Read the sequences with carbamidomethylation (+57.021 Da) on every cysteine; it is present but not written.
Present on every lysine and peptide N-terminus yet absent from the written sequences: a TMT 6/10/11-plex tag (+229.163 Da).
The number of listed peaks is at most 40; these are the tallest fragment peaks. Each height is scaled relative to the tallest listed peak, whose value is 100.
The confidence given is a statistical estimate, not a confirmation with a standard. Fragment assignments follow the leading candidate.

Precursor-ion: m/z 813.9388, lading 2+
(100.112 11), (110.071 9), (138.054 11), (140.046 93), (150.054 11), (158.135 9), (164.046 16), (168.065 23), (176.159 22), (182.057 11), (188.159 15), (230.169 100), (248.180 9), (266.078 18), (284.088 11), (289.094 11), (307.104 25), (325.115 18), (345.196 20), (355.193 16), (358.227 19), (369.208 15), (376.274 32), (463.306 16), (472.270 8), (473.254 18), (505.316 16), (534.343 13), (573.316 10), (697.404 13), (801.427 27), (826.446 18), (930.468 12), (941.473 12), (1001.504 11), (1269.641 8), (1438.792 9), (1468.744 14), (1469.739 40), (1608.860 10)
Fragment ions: y1 +K 376.274, y2 +S 463.306, y3 +A 534.343, y4 +Y 697.404, y5 +E 826.446, y6 +D 941.473, y9 +NTL 1269.641, b1 +Q 358.227, b2 +N 472.270, b3 +T 573.316, b5 +LD 801.427, b6 +E 930.468, tag ion 230.169
Candidate: QNTLDEYASK, probability 99%
Chemical formula: C65[13C]8H117N15[15N]2O24 | Calculated monoisotopic mass: 1625.8666 Da | Error: -2.2 ppm | Intensity explained: 37% | Bonds covered: 9 of 9 | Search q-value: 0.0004 | Source protein: Protein-serine/threonine kinase (NEMVEDRAFT_v1g227127, A7SER7) | Residues: 16-25 | Taxon: Nematostella vectensis | Measured neutral mass: 1625.863 Da | Residues whose order the peaks leave open: none

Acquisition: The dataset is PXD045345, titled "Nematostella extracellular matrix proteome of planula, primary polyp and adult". Taxon: Nematostella vectensis. Sample conditions: material: decellularized mesoglea (extracellular matrix). Peptides were generated by digestion with trypsin. Measured on Q Exactive.